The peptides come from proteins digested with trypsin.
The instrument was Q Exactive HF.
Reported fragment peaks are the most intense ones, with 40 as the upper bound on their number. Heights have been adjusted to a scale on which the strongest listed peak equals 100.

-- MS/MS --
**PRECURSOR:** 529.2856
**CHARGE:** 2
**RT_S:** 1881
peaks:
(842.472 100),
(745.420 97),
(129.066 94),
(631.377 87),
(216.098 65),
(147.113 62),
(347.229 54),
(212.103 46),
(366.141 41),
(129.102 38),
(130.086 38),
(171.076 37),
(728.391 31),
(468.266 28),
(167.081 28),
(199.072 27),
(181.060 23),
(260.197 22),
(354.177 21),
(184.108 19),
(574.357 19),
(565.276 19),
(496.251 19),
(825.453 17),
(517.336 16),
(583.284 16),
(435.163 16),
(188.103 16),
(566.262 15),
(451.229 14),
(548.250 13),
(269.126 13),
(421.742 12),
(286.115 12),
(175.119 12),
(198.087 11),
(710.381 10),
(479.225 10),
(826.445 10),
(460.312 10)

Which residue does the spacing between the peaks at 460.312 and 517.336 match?
A difference of 57.024 is observed; it matches glycine (G), residue mass 57.021.

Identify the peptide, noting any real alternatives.
TNPNGGGISIK
Match confidence: 0.99

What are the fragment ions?
129.102 = y1-H2O, 130.086 = y1-NH3, 147.113 = y1, 184.108 = internal-NP-CO, 188.103 = a2, 198.087 = b2-H2O, 199.072 = b2-NH3, 212.103 = internal-NP, 216.098 = b2, 260.197 = y2, 269.126 = internal-PNG, 286.115 = internal-NGGG, 347.229 = y3, 421.742 = y9^2, 460.312 = y4, 496.251 = internal-PNGGGI, 517.336 = y5, 574.357 = y6, 631.377 = y7, 728.391 = y8-NH3, 745.420 = y8, 825.453 = y9-NH3, 842.472 = y9

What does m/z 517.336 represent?
At m/z 517.336: y5, corresponding to the last 5 residues (GISIK), charge 1+.

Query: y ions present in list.
y1, y2, y3, y4, y5, y6, y7, y8 and y9.

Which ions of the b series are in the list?
b2.